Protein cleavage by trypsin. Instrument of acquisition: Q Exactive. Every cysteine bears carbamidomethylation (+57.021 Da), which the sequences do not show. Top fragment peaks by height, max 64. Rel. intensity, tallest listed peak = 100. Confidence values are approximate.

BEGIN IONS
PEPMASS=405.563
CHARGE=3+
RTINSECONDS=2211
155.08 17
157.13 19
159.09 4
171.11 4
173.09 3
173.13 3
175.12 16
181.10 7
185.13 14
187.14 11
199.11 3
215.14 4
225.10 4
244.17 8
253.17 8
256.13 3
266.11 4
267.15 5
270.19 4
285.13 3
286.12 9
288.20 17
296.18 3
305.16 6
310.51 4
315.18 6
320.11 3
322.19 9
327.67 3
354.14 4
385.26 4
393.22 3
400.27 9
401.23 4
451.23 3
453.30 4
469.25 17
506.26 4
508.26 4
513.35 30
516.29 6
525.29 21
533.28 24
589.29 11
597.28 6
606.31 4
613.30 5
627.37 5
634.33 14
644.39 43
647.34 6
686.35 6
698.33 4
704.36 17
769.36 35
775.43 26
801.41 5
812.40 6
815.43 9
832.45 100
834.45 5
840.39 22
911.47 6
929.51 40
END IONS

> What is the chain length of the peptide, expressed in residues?
11 residues.

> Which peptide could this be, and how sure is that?
LATPGMMIRPK
Estimated confidence: almost certain
Alternative assignments: n/a

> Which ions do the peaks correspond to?
- 832.45: y7
- 644.39: y5
- 929.51: y8
- 513.35: y4
- 775.43: y6
- 157.13: a2
- 155.08: int. PG
- 185.13: b2
- 400.27: y3
- 286.12: int. PGM
- 244.17: y2
- 181.10: int. TP-H2O
- 686.35: int. PGMMIR
- 627.37: y5-NH3
- 270.19: int. IR
- 171.11: int. TP-CO
- 310.51: y8^3
- 401.23: int. MIR
- 173.09: int. AT
- 256.13: int. TPG
- 320.11: int. GMM
- 199.11: int. TP